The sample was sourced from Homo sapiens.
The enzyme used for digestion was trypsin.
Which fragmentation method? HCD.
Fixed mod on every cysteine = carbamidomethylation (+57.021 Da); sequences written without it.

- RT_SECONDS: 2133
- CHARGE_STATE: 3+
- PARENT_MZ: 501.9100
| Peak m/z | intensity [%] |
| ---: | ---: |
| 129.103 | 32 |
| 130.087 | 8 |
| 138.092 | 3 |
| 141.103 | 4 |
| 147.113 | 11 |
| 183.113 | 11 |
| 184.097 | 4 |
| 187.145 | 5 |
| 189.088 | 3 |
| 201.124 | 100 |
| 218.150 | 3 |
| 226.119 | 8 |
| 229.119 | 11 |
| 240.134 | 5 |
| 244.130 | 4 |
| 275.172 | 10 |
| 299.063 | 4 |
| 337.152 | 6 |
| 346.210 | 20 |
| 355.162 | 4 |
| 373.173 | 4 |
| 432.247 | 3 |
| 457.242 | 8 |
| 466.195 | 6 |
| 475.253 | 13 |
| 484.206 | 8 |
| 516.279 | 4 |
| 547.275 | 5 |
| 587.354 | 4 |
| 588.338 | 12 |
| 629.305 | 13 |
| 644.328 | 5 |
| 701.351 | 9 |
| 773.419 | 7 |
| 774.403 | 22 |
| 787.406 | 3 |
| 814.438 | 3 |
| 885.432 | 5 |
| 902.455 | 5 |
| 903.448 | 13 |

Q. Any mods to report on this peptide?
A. Yes. The peptide carries the following: deamidation on Q10.

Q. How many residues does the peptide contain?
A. Residues: 14.

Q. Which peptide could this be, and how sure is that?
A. DLEDKEGEIQ[+0.9840]AGAK
Certainty: 0.99
Also possible: none

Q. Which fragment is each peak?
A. 147.11 (y1 +K); 218.15 (y2 +A); 275.17 (y3 +G); 138.09 (y3++); 346.21 (y4 +A); 475.25 (y5 +Q[+0.9840]); 588.34 (y6 +I); 774.40 (y8 +GE); 903.45 (y9 +E); 516.28 (y10++ +K); 229.12 (b2 +DL); 129.10 (y1-H2O); 130.09 (y1-NH3); 885.43 (y9-H2O); 629.31 (y12-H2O++); 201.12 (a2); 244.13 (int. DK); 355.16 (int. EDK-H2O); 373.17 (int. EDK)